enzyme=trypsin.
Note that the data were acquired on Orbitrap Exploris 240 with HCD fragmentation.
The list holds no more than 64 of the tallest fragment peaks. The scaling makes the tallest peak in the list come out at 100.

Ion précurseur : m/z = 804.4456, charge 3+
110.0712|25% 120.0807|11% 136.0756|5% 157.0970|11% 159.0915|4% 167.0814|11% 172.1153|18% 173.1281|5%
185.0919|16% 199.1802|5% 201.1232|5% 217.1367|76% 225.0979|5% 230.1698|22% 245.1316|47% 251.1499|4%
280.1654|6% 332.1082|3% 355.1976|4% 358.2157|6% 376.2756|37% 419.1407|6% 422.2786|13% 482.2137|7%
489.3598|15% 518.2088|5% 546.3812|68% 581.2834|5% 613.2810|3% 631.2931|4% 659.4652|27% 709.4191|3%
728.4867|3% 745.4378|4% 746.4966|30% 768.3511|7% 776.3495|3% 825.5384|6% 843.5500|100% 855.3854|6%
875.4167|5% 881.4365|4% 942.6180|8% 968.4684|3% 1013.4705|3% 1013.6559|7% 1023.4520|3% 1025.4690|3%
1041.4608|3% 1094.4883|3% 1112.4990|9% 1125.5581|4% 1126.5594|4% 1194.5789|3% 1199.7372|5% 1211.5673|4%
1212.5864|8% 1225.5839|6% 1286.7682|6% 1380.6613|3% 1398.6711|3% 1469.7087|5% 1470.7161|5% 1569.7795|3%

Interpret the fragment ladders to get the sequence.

Precursor: m/z 804.4456; charge: 3+; neutral mass: 2410.315 Da.

y ions in order from the C-terminus, measured from water plus a proton (19.018):
y1 376.2756: +357.2578 = K(+229.16)
y2 489.3598: +113.0842 = L/I
y3 546.3812: +57.0214 = G
y4 659.4652: +113.0840 = L/I
y5 746.4966: +87.0314 = S
y6 843.5500: +97.0534 = P
y7 942.6180: +99.0680 = V
y8 1013.6559: +71.0379 = A
y9 1199.7372: +186.0813 = W
y10 1286.7682: +87.0310 = S
From: last y ion; to: whole peptide (MH+); difference: 1124.55 = a gap of unknown composition

b ladder from the N-terminus, baseline proton = 1.007:
b2 245.1316: +244.1243 = a mass that would fit F + P, or L/I + M
b3 358.2157: +113.0841 = L/I
b(n) 776.3495: +418.1338 = a gap of unknown composition
b(n) 875.4167: +99.0672 = V
b(n) 1125.5581: +250.1414 = a mass that would fit H + L/I
b(n) 1212.5864: +87.0283 = S
b(n) 1398.6711: +186.0847 = W
b(n) 1469.7087: +71.0376 = A

Combined: [244.1243 Da]L[418.1338 Da]V[250.1414 Da]SWAVPSLGLK[+229.1629]. These steps give only the mass of each gap. Mass does not tell L from I, so L stands for either.

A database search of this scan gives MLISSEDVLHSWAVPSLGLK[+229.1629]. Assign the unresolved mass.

244.1243 Da is ML, whose residues add up to 244.125.
418.1338 Da is SSED, whose residues add up to 418.134.
250.1414 Da is LH, whose residues add up to 250.143.
Peptide mass: 2410.313 Da (calculated).

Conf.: firm
Peak identities:
376.2756 → y1
489.3598 → y2
546.3812 → y3
659.4652 → y4
746.4966 → y5
843.5500 → y6
422.2786 → y6²⁺
942.6180 → y7
1013.6559 → y8
1199.7372 → y9
1286.7682 → y10
245.1316 → b2
358.2157 → b3
776.3495 → b7
875.4167 → b8
1125.5581 → b10
1212.5864 → b11
1398.6711 → b12
1469.7087 → b13
728.4867 → y5-H2O
825.5384 → y6-H2O
1194.5789 → b11-H2O
1380.6613 → b12-H2O
217.1367 → a2
157.0970 → internal PS-CO
167.0814 → internal PS-H2O
173.1281 → internal IS-CO
185.0919 → internal PS
201.1232 → internal IS
225.0979 → internal HS
251.1499 → internal LH
332.1082 → internal SED
355.1976 → internal AVPS
419.1407 → internal SSED
482.2137 → internal HSWA
110.0712 → H immonium
159.0915 → W immonium
230.1698 → whole tag
1126.5594 → b10+i
1470.7161 → b13+i